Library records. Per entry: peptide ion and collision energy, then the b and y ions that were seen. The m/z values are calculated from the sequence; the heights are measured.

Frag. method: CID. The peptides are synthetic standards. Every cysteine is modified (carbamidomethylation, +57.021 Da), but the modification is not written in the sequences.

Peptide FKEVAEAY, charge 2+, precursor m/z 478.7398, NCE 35
182.081;56.0 y1
253.118;43.0 y2
276.171;10.0 b2
352.684;1.0 b6++
382.161;9.0 y3
388.203;14.0 b7++
405.213;4.0 b3
453.198;25.0 y4
504.282;37.0 b4
552.266;3.0 y5
575.319;21.0 b5
681.309;11.0 y6
704.361;52.0 b6
775.398;100.0 b7
809.404;3.0 y7

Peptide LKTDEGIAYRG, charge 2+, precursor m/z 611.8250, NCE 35
232.140;3.0 y2
242.186;18.0 b2
343.234;3.0 b3
395.204;7.0 y3
440.712;2.0 y8++
458.261;13.0 b4
466.241;24.0 y4
491.235;1.0 y9++
496.258;1.0 b9++
555.283;37.0 y10++
574.309;21.0 b10++
579.325;26.0 y5
587.304;9.0 b5
636.346;31.0 y6
644.325;3.0 b6
757.409;10.0 b7
765.389;26.0 y7
828.446;5.0 b8
880.416;22.0 y8
981.464;100.0 y9
991.509;2.0 b9

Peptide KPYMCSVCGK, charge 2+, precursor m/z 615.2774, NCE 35
204.134;6.1 y2
226.155;12.1 b2
355.652;6.1 y6++
364.165;15.1 y3
389.218;6.1 b3
463.233;6.1 y4
502.704;12.1 y8++
513.714;3.0 b8++
520.259;9.1 b4
542.225;15.1 b9++
550.265;15.1 y5
551.230;100.0 y9++
680.289;6.1 b5
710.296;24.2 y6
767.321;3.0 b6
841.336;36.4 y7
866.390;18.2 b7
1004.400;45.5 y8
1026.421;12.1 b8
1083.442;18.2 b9
1101.453;69.7 y9